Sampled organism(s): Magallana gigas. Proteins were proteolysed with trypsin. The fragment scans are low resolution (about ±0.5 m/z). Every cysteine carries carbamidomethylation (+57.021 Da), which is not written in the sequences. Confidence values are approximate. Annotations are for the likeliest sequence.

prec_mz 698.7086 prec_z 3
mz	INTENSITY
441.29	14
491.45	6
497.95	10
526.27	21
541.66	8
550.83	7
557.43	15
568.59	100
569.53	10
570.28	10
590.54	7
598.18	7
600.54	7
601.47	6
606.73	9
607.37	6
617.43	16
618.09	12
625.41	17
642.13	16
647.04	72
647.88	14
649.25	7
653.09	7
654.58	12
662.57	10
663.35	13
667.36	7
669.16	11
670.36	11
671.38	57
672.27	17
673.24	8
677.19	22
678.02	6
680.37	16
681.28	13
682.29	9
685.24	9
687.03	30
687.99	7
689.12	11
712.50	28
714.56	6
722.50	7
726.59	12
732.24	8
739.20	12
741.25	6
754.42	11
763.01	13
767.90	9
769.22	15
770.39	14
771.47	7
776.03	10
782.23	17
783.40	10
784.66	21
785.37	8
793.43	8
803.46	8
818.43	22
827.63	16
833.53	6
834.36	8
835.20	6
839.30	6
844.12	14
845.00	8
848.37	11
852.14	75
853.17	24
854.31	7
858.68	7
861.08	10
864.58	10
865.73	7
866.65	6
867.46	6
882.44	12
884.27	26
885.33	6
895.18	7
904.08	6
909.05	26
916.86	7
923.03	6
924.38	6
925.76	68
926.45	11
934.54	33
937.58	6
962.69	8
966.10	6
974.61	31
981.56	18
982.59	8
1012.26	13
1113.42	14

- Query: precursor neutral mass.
  It comes to 2093.104 Da, via (m/z − 1.00728) × 3.

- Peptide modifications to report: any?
  No modifications to list.

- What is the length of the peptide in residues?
  Residue count: 19.

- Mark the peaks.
  y3 441.29
y4 570.28
y5 671.38
y7 884.27
y8 1012.26
y9 1113.42
y9^2 557.43
y10^2 606.73
y17^2 934.54
b5 526.27
b6 625.41
b9 882.44
b10 981.56
b14^2 712.50
b15^2 763.01
b16^2 827.63
b17^2 909.05
b18^2 974.61
y11^2 or b13^2 663.35
y5 M+1 672.27
y7 M+1 885.33
b10 M+1 982.59

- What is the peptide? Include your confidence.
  {"ILEGIVGSIVTQNVTEYMK": "99%"}

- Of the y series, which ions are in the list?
  y3, y4, y5, y7, y8, y9, y10 and y17.

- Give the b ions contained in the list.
  b5, b6, b9, b10, b14, b15, b16, b17 and b18.

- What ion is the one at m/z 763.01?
  The annotation at m/z 763.01 is b15^2, which stands for the first 15 residues (ILEGIVGSIVTQNVT), charge 2+.

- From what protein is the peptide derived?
  Mitochondrial carrier-like protein 2 (CGI_10005407, K1RP69), residues 83 to 101; it is shared, with other genes numbering 2.